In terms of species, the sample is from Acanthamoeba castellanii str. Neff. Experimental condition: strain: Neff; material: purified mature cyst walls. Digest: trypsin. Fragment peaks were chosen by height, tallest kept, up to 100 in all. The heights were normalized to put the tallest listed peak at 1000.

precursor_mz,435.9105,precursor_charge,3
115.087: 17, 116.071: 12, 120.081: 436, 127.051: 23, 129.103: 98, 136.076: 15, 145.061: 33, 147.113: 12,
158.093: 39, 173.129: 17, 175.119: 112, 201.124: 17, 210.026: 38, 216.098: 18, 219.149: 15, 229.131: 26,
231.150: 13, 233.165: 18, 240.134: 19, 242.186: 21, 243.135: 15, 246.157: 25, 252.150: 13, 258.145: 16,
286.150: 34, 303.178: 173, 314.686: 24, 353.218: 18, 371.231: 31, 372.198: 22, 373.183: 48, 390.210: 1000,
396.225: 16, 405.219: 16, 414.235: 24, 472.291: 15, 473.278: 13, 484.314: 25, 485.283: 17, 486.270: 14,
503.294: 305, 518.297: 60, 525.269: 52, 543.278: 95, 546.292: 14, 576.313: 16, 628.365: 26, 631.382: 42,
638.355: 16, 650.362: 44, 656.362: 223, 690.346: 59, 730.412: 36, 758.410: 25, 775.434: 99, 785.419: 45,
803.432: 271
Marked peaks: y1 +R = 175.119, y2 +A = 246.157, y3 +G = 303.178, y4 +S = 390.210, y5 +I = 503.294, y5^2+ = 252.150, y6 +F = 650.362, b4 = 414.235, b5 +E = 543.278, b6 +L = 656.362, b7 +F = 803.432, y1-NH3 = 158.093, y2-NH3 = 229.131, y3-NH3 = 286.150, y4-H2O = 372.198, y4-NH3 = 373.183, y5-H2O = 485.283, y5-NH3 = 486.270, b4-H2O = 396.225, b5-H2O = 525.269, b6-H2O = 638.355, b7-H2O = 785.419, a2 = 145.061, a3 = 258.145, a6 = 628.365, a7 = 775.434, IS-CO internal = 173.129, IS internal = 201.124, SGA internal = 216.098, LK internal = 242.186, EL internal = 243.135, LKE-H2O internal = 353.218, LKE internal = 371.231, LKEL internal = 484.314, KELF internal = 518.297, imm(F) = 120.081
ID: GDLKELFISGAR
Match confidence: very high
Modified residues: none | Formula: C58H96N16O18 | Explained intensity: 86% | Bond coverage: 8 of 11 | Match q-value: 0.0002 | Taxon: Acanthamoeba castellanii | Observed mass: 1304.710 Da | Residues the ladder does not order: G1-K4